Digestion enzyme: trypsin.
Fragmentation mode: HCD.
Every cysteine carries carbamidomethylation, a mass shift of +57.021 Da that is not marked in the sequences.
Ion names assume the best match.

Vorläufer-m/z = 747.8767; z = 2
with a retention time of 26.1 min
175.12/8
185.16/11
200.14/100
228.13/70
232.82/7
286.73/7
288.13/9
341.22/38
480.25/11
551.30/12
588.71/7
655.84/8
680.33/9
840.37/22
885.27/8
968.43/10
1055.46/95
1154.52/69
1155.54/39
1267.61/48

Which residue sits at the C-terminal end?
Arginine, i.e. R.

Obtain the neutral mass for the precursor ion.
The value is 1493.739 Da, the product of (m/z − 1.00728) and 2.

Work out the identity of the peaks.
y1 +R (175.12), y4 +TGF (480.25), y5 +A (551.30), y6 +E (680.33), y7 +C (840.37), y8 +Q (968.43), y9 +S (1055.46), y10 +V (1154.52), y11 +I (1267.61), b2 +NI (228.13), b3 +I (341.22), b11-H2O (1155.54), a2 (200.14)

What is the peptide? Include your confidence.
NIIVSQCEATGFR
Confidence in the match: 99%